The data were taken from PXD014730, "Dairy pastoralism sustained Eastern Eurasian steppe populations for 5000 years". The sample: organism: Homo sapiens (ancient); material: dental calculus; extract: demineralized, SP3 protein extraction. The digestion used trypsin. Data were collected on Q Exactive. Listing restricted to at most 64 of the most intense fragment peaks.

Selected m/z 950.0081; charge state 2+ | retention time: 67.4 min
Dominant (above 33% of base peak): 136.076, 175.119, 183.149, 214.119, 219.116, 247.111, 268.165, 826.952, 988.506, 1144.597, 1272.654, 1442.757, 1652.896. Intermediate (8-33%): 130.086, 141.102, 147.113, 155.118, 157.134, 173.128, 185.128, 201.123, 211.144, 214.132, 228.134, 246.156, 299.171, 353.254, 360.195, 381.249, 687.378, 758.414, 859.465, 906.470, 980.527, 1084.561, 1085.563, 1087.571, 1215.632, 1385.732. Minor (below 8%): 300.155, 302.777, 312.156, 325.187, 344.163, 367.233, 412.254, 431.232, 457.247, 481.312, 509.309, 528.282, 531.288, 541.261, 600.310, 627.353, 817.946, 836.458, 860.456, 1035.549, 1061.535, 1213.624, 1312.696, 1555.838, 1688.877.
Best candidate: M[+15.9949]VPIGLGAGVQ[+0.9840]TAGVEINR (prob. 99%)
Monoisotopic mass: 1897.9931 Da | Matched intensity: 66% | Cleavages seen: 14 of 18 | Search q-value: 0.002 | Precursor neutral mass: 1898.002 Da
Annotation:
219.116 a2
1272.654 y13
1442.757 y15
1144.597 y11
175.119 y1
826.952 y17^2+
1652.896 y17
183.149 internal PI-CO
268.165 internal PIG
247.111 b2
988.506 y9
859.465 y8
1215.632 y12
211.144 internal PI
1385.732 y14
1087.571 y10
228.134 internal IN
381.249 internal PIGL
687.378 y6
299.171 internal GLGA
758.414 y7
367.233 internal VPIG
627.353 b6
509.309 internal PIGLGA
531.288 y4
817.946 y17-H2O^2+
344.163 b3
1555.838 y16
457.247 b4